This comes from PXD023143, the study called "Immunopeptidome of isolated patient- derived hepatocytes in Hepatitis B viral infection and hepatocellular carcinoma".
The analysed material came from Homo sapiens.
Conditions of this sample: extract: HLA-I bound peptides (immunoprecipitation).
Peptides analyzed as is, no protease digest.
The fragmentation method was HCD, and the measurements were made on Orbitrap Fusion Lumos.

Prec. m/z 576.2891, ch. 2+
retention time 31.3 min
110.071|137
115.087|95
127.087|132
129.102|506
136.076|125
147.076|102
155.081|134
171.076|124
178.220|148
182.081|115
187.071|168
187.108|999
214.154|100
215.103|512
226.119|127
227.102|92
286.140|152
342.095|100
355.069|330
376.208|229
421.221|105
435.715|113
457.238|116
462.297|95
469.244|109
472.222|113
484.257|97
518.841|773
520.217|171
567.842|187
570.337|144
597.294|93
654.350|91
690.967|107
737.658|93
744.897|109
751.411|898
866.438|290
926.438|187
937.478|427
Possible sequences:
- DVADPSRTKY (prob. 99%)
Modified residues: none | Precursor error: +1.6 ppm | Explained intensity: 48% | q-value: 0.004 | Neutral mass: 1150.564 Da | Order taken from the database: D1-V2, P5-K9
What each peak is:
110.071|137 n/a
115.087|95 n/a
127.087|132 n/a
129.102|506 n/a
136.076|125 imm(Y)
147.076|102 n/a
155.081|134 n/a
171.076|124 n/a
178.220|148 n/a
182.081|115 y1
187.071|168 internal AD
187.108|999 a2
214.154|100 n/a
215.103|512 b2
226.119|127 n/a
227.102|92 n/a
286.140|152 b3
342.095|100 n/a
355.069|330 n/a
376.208|229 y6++
421.221|105 n/a
435.715|113 n/a
457.238|116 n/a
462.297|95 n/a
469.244|109 y8++
472.222|113 n/a
484.257|97 n/a
518.841|773 n/a
520.217|171 n/a
567.842|187 n/a
570.337|144 internal PSRTK
597.294|93 n/a
654.350|91 n/a
690.967|107 n/a
737.658|93 n/a
744.897|109 n/a
751.411|898 y6
866.438|290 y7
926.438|187 n/a
937.478|427 y8